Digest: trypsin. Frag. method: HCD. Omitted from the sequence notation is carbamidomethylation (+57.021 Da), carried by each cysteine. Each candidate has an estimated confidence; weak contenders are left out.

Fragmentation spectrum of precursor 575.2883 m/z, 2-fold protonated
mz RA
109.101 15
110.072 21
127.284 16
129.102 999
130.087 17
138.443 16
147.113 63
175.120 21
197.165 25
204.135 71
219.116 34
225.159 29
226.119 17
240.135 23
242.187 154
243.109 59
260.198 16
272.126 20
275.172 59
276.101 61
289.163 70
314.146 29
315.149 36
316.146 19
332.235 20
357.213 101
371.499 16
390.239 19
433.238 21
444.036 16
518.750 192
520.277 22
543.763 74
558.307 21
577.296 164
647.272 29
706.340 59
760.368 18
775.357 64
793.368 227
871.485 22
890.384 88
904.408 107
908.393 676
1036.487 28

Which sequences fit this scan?
#1 LKDSEGSGTAGK	0.99

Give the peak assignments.
y1-H2O (129.10); y1-NH3 (130.09); y1 (147.11); y2 (204.14); b2-NH3 (225.16); b2 (242.19); y3 (275.17); b3 (357.21); y5 (433.24); y11²⁺ (518.75); y6 (520.28); y7 (577.30); y8 (706.34); y9-H2O (775.36); y9 (793.37); y10-H2O (890.38); y10 (908.39); y11 (1036.49)

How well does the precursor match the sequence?
The theoretical m/z is 575.2909, which gives an error of -4.6 ppm.

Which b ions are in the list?
b2 and b3.

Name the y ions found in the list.
y1, y2, y3, y5, y6, y7, y8, y9, y10 and y11.